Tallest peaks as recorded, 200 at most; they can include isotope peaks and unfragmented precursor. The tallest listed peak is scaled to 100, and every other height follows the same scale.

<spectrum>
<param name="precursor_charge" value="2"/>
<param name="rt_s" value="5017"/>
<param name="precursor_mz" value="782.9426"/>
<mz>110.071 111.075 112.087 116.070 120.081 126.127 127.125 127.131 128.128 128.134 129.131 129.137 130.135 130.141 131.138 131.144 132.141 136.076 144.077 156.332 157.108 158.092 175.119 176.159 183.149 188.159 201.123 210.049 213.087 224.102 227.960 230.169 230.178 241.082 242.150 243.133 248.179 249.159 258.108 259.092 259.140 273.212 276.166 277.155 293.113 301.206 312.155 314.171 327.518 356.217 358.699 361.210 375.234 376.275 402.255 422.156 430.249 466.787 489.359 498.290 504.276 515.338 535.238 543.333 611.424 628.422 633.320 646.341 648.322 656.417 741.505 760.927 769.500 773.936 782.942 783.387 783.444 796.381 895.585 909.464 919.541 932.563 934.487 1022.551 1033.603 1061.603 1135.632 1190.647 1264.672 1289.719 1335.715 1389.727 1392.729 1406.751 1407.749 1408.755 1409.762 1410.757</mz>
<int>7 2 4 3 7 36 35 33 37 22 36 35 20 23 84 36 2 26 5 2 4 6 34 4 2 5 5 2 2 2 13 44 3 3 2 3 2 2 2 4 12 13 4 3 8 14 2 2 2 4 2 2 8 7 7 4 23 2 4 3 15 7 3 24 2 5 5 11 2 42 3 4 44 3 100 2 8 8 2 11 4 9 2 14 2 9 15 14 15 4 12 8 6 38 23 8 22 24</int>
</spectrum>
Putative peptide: [TMT6plex]-AELLLYEEVTR [very high, 99%]
Modified residues: a TMT 6/10/11-plex tag on the N-terminus; Calculated mass: 1563.8711 Da; Mass error: -0.3 ppm; Bonds covered: 10 of 10; Observed mass: 1563.871 Da; Order taken from the database: none
Annotated peaks: 112.087 (immonium R-NH3) | 126.127 (tag reporter) | 127.125 (tag reporter) | 127.131 (tag reporter) | 128.128 (tag reporter) | 128.134 (tag reporter) | 129.131 (tag reporter) | 129.137 (tag reporter) | 130.135 (tag reporter) | 130.141 (tag reporter) | 131.138 (tag reporter) | 131.144 (tag reporter) | 132.141 (tag reporter M+1) | 136.076 (immonium Y) | 157.108 (y1-H2O) | 158.092 (y1-NH3) | 175.119 (y1) | 201.123 (internal VT) | 230.169 (cleaved tag) | 241.082 (internal EE-H2O) | 243.133 (internal EL) | 249.159 (internal LY-CO) | 259.092 (internal EE) | 259.140 (y2-NH3) | 273.212 (a1) | 276.166 (y2) | 277.155 (internal LY) | 293.113 (internal YE) | 301.206 (b1) | 356.217 (internal ELL) | 375.234 (y3) | 402.255 (a2) | 422.156 (internal YEE) | 430.249 (b2) | 504.276 (y4) | 515.338 (a3) | 535.238 (internal LYEE) | 543.333 (b3) | 628.422 (a4) | 633.320 (y5) | 656.417 (b4) | 741.505 (a5) | 769.500 (b5) | 773.936 (precursor-H2O^2) | 782.942 (precursor^2) | 783.444 (precursor^2 M+1) | 796.381 (y6) | 909.464 (y7) | 932.563 (b6) | 1022.551 (y8) | 1061.603 (b7) | 1135.632 (y9) | 1190.647 (b8) | 1264.672 (y10) | 1289.719 (b9)

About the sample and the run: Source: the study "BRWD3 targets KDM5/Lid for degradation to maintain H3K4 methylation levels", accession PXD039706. The sample was prepared from Drosophila melanogaster. Recorded for this sample: material: embryos; time: 18-24 h after egg laying; extract: anti-HA immunoprecipitation; mixed conditions: BRWD3-HA IP and Oregon-R control IP, 3 replicates each. Digestion: trypsin. MS2 spectra: HCD, acquired on Orbitrap Fusion.